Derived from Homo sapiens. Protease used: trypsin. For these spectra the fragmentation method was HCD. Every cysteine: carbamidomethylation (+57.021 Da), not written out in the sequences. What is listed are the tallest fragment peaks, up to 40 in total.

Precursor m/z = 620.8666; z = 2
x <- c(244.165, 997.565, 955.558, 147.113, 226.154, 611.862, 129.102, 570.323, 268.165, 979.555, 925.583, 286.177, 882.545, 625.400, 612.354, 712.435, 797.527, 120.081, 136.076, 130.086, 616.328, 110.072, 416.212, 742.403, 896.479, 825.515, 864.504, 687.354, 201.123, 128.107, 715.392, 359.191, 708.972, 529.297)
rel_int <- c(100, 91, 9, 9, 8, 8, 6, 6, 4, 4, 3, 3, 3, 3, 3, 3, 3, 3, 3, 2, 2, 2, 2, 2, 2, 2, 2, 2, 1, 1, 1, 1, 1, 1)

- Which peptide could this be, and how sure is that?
  (ac)-LRTIVSIGDPK, very strong, 99%

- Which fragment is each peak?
  244.17 [y2] | 997.57 [b9] | 147.11 [y1] | 226.15 [y2-H2O] | 611.86 [p-H2O++] | 129.10 [y1-H2O] | 979.56 [b9-H2O] | 882.55 [b8] | 625.40 [b5] | 612.35 [p-NH3++] | 712.44 [b6] | 797.53 [a7] | 130.09 [y1-NH3] | 616.33 [y6] | 416.21 [y4] | 825.52 [b7] | 201.12 [internal SI] | 128.11 [a1] | 715.39 [y7] | 359.19 [y3] | 529.30 [y5]

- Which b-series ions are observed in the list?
  b5, b6, b7, b8 and b9.